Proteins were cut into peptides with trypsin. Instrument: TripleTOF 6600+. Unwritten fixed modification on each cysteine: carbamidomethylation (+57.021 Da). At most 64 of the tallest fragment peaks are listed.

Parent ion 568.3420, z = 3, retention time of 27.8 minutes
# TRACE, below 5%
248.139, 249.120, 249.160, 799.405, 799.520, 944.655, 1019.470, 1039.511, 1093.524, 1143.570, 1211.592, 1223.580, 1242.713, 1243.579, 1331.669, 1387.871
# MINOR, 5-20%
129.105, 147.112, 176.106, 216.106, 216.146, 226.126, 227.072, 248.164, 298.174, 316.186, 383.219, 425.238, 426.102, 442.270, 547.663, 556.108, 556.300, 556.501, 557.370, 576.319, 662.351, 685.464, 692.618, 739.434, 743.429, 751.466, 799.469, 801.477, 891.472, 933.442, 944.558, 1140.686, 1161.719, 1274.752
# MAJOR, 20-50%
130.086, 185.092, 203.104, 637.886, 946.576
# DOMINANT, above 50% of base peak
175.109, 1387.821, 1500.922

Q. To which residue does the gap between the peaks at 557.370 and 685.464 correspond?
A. Taking the difference yields 128.094, in agreement with lysine (K), residue mass 128.095.

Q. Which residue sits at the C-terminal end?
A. K (lysine).

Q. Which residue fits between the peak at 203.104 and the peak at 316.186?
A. Observed 113.082, residue mass 113.084, matched to leucine or isoleucine (L/I).

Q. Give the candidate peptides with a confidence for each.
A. TTLINTLFNKPVLTK
Confidence in the match: firm, 99%
Alternatives: -

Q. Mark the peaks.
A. 147.112 [y1]; 248.164 [y2]; 557.370 [y5]; 685.464 [y6]; 946.576 [y8]; 1274.752 [y11]; 637.886 [y11 2+]; 1387.821 [y12]; 1500.922 [y13]; 801.477 [y14 2+]; 203.104 [b2]; 316.186 [b3]; 130.086 [y1-NH3]; 185.092 [b2-H2O]; 298.174 [b3-H2O]; 739.434 [b7-H2O]; 175.109 [a2]; 442.270 [internal TLIN]